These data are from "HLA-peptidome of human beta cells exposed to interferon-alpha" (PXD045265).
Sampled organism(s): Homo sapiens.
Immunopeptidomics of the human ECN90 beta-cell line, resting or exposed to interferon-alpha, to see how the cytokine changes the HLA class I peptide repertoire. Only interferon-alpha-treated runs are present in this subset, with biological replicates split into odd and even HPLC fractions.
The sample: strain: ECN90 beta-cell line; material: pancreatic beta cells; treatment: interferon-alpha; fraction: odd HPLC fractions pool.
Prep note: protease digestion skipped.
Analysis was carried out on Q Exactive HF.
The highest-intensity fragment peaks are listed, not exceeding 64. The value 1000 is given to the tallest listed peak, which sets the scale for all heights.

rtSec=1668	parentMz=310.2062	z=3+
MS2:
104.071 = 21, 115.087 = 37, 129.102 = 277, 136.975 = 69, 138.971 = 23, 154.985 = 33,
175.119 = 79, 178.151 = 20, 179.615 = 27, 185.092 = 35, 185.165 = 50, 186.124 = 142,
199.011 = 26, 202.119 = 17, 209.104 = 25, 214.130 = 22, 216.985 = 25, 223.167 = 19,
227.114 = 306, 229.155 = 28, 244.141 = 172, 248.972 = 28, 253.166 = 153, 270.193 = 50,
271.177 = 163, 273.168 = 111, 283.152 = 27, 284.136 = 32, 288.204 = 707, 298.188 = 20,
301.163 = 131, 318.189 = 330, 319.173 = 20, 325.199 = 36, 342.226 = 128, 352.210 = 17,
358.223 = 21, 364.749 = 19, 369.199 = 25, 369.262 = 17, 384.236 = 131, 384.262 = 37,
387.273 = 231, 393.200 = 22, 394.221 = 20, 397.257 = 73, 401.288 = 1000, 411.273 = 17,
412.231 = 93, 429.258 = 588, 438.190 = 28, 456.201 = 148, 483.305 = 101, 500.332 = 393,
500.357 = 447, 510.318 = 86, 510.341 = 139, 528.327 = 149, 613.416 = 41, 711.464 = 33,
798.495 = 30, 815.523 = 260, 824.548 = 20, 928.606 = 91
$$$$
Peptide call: SRGKVIRL - 99%
PTMs: none
Chemical formula: C40H77N15O10
Explained intensity: 64%
Bonds covered: 5 of 7
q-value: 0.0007
Protein's organism: Homo sapiens
Observed mass: 927.597 Da
Stretches of unproven order: S1-R2, R7-L8
Matched peaks:
186.124: internal GK
214.130: internal RG
227.114: b2-NH3+
244.141: b2+
270.193: y2-H2O+
271.177: y2-NH3+
273.168: a3+
283.152: b3-H2O+
284.136: b3-NH3+
288.204: y2+
301.163: b3+
342.226: internal RGK
369.262: internal VIR
384.262: y3-NH3+
401.288: y3+
412.231: b4-NH3+
429.258: b4+
500.332: a5+
500.357: y4+
510.318: b5-H2O+
528.327: b5+
824.548: y7-NH3+
928.606: precursor+